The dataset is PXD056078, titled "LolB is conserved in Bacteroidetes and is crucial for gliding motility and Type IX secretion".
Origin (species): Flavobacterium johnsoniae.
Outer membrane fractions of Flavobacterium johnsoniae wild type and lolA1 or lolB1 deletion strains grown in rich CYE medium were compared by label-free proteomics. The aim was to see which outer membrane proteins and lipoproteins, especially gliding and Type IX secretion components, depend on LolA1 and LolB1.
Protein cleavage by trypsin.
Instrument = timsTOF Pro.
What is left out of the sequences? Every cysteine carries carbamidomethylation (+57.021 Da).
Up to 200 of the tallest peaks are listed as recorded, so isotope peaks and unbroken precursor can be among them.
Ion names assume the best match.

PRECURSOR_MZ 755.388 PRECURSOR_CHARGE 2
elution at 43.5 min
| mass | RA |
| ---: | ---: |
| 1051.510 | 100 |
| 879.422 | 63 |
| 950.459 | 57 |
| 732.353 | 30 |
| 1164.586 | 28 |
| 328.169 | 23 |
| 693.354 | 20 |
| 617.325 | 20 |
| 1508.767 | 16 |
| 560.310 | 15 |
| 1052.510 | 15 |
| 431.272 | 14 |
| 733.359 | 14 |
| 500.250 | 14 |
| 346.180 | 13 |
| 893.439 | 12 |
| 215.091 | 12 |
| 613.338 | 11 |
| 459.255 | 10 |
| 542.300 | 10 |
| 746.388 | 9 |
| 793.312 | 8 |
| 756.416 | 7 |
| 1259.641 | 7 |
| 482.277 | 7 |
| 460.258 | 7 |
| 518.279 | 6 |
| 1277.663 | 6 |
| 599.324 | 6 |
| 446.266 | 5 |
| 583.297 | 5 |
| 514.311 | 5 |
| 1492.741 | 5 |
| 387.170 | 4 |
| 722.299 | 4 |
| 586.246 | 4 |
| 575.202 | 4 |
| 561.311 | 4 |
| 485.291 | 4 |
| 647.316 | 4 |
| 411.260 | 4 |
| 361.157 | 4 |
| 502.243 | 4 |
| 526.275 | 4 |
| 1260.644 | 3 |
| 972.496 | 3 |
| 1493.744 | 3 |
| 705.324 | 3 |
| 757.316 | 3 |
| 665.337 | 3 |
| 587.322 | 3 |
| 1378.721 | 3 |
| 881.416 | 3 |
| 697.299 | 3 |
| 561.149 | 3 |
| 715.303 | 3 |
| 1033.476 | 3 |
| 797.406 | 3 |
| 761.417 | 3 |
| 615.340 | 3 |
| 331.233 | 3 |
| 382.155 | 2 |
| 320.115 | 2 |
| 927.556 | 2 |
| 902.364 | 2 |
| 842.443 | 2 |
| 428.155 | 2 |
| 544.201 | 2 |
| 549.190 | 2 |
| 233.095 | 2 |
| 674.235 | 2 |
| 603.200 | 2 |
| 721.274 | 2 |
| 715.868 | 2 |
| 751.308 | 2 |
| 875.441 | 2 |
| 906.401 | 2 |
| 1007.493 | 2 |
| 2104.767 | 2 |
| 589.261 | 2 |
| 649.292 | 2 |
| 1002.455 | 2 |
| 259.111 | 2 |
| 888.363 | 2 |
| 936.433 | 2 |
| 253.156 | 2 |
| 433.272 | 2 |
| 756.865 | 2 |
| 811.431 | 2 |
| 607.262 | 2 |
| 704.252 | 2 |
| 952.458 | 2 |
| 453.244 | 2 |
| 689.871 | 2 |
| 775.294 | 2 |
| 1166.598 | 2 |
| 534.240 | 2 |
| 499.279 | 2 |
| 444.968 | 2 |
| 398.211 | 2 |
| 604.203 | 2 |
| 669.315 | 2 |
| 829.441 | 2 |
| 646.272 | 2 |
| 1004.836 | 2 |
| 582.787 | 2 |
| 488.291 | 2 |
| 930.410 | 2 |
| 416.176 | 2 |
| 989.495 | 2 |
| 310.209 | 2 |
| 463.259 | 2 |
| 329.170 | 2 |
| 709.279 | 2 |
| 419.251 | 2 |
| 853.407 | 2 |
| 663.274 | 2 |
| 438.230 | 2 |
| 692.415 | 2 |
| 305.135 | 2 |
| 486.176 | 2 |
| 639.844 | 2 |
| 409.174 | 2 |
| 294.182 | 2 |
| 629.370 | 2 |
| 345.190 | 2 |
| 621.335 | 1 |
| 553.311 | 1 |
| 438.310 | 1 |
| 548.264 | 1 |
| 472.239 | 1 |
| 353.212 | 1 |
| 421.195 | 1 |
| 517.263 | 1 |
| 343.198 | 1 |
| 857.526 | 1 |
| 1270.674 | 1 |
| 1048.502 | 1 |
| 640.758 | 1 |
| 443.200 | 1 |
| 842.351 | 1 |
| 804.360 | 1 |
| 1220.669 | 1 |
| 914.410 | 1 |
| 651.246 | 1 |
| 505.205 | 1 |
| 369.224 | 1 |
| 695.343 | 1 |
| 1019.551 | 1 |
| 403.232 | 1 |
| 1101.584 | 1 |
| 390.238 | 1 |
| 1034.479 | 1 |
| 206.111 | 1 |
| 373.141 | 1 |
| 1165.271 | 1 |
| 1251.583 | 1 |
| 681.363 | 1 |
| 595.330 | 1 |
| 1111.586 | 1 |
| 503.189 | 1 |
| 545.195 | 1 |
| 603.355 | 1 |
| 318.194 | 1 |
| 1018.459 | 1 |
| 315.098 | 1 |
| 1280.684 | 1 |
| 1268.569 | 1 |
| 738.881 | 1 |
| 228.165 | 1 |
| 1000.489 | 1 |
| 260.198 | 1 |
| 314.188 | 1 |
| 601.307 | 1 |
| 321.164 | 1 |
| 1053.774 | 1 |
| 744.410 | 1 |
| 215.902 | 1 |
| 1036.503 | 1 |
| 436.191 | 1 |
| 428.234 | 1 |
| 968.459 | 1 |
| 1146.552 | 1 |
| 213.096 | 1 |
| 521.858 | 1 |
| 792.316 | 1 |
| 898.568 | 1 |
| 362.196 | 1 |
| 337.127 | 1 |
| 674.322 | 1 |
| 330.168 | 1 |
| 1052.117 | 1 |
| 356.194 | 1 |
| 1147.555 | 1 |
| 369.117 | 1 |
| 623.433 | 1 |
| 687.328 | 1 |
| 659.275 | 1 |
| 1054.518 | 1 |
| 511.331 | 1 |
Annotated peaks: y2 +IK = 260.198; y3 +A = 331.233; y4 +D = 446.266; y6 +GN = 617.325; y7 +D = 732.353; y8 +F = 879.422; y10 +TA = 1051.510; y11 +I = 1164.586; y11++ = 582.787; y12 +I = 1277.663; y13 +T = 1378.721; y13++ = 689.871; b2 +MT = 233.095; b3 +I = 346.180; b4 +I = 459.255; b5 +T = 560.310; b8 +AFD = 893.439; b9 +G = 950.459; y6-H2O = 599.324; y10-H2O = 1033.476; y12-H2O = 1259.641; y13-NH3++ = 681.363; b3-H2O = 328.169; b5-H2O = 542.300; b6-H2O = 613.338; b8-H2O = 875.441; prec-H2O++ = 746.388; b3-H2O isotope = 329.170; b5 isotope = 561.311; y7 isotope = 733.359; y10-H2O isotope = 1034.479; y10 isotope = 1052.510; y12-H2O isotope = 1260.644
Sequence: MTIITAFDGNDAIK [99%]
Molecular formula: C66H108N16O22S
Intensity explained: 55%
Bonds covered: 12 of 13
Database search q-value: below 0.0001
Protein: histidine kinase (SAMN05444388_104230, A0A1M5MNF0)
Protein's organism: Flavobacterium johnsoniae
Measured neutral mass: 1508.761 Da